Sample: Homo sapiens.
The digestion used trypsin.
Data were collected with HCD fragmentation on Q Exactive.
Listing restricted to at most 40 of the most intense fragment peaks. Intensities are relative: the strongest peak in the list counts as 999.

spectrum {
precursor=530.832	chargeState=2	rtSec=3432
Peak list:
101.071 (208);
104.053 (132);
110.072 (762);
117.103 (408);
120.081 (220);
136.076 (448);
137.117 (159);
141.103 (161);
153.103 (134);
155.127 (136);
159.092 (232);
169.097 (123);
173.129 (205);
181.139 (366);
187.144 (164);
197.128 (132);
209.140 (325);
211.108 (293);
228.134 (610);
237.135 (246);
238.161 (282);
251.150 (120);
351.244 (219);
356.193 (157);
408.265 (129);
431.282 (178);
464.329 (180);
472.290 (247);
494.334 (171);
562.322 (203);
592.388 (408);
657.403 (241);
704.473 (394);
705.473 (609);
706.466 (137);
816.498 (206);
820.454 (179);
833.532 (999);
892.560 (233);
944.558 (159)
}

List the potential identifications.
VQQIQLLGR(+6)
Certainty: confident, 99%

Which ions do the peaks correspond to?
101.071	immonium Q
181.139	y1
211.108	b2-NH3
228.134	b2
238.161	y2
351.244	y3
356.193	b3
464.329	y4
592.388	y5
705.473	y6
816.498	y7-NH3
833.532	y7
944.558	y8-NH3

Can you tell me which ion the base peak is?
The ion y7 gives the peak at m/z 833.532; it corresponds to the last 7 residues (QIQLLGR), charge 1+.

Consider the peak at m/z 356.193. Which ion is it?
m/z 356.193 is due to b3, that is, the first 3 residues (VQQ), charge 1+.

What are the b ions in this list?
b2 and b3.

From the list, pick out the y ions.
y1, y2, y3, y4, y5, y6 and y7.